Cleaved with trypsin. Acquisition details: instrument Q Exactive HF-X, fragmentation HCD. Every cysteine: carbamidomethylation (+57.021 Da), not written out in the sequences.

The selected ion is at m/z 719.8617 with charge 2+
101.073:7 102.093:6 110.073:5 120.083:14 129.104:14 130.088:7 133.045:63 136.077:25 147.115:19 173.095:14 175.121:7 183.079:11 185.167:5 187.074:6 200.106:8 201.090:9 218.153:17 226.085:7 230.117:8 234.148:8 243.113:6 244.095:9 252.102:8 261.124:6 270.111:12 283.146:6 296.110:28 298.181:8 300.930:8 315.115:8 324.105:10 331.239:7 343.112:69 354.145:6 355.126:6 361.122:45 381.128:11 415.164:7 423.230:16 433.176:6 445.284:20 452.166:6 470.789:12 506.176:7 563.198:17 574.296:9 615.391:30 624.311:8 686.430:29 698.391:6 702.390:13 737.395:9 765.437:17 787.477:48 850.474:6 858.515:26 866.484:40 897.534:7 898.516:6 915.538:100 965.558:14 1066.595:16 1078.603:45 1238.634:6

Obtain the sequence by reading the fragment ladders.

Precursor m/z 719.8617 at 2+ works out to 1437.709 Da neutral mass.

The y series goes from the C-terminus, and its starting value is water plus a proton (19.018):
y1 147.115: +128.097 = K
y2 218.153: +71.038 = A
y3 331.239: +113.086 = L/I
y4 445.284: +114.045 = N
y6 615.391: +170.107 = maybe A + V, or G + L/I; order not shown
y7 686.430: +71.039 = A
y8 787.477: +101.047 = T
y9 858.515: +71.038 = A
y10 915.538: +57.023 = G
y11 1078.603: +163.065 = Y
y12 1238.634: +160.031 = C(+57.02)
From the end of the y ladder to the whole peptide (MH+): 200.08 = maybe A + E; order not shown

The b series is read from the N-terminus and starts from a proton (1.007):
b2 201.090: +200.083 = maybe A + E; order not shown
b3 361.122: +160.032 = C(+57.02)

The steps fix [200.083]CYGATA[170.107]NLAK, where a mass stands for residues that they leave open. L stands for leucine or isoleucine, which have the same mass.

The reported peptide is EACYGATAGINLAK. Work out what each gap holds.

EA accounts for the 200.083 gap (calc. 200.080).
GI accounts for the 170.107 gap (calc. 170.106).
Its calculated mass is 1437.692 Da, and the precursor gives 1437.709.

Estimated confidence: 99%
Explained peaks: y1 147.12, y2 218.15, y3 331.24, y4 445.28, y6 615.39, y7 686.43, y8 787.48, y9 858.52, y10 915.54, y11 1078.60, y12 1238.63, b2 201.09, b3 361.12, y1-H2O 129.10, y1-NH3 130.09, y10-H2O 897.53, y10-NH3 898.52, b2-H2O 183.08, b3-H2O 343.11, b4-H2O 506.18, b5-H2O 563.20, a2 173.10, GAT internal 230.12, CY-CO internal 296.11, CY internal 324.11, CYG internal 381.13, ACYG internal 452.17, immonium C(cam) 133.05, immonium Y 136.08
Looks chimeric with: ADGQTVTGGSILYR, charge 2, m/z 719.38; its peaks: y1 175.12, b2 187.07, b3 244.10, y7 765.44, y8 866.48, y9 965.56